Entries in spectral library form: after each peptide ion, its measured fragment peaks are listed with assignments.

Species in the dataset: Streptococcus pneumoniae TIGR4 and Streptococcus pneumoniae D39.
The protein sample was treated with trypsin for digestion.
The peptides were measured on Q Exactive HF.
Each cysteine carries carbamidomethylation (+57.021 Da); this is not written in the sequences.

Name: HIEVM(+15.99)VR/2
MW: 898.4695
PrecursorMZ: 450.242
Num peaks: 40
70.066 10
72.081 10 immonium V
84.071 14
86.097 22 immonium L/I
110.072 87 immonium H
112.087 5 immonium R-NH3
116.070 7
120.080 7
129.102 12
130.087 9
136.075 5
138.065 8
147.112 12
158.092 12 y1-NH3
159.100 5
173.129 16
175.119 100 y1
178.133 12
201.126 7
223.152 66 a2
230.134 7
246.156 9
249.120 9
251.150 23 b2
269.126 6
274.187 5 y2
275.119 6
277.117 10
287.134 6
321.157 5
334.195 6
362.126 12
363.023 8
416.195 13
418.249 9
434.213 11
456.291 5 y4-CH4SO
585.343 24
649.321 5
698.410 8
Confidence in the match: 95%

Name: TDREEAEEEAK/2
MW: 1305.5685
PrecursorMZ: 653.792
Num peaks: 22
102.055 38 immonium E
128.432 8
129.102 100 y1-H2O
130.086 50 y1-NH3
147.113 59 y1
200.139 12 y2-H2O
210.025 31
218.150 70 y2
221.396 12
329.185 17 y3-H2O
476.235 14 y4
545.753 16 y9^2+
582.224 10
631.285 12
636.306 10
702.312 17 b6
831.354 33 b7
960.393 42 b8
961.381 16
1062.428 14
1089.441 40 b9
1160.484 12 b10
Confidence in the match: 99%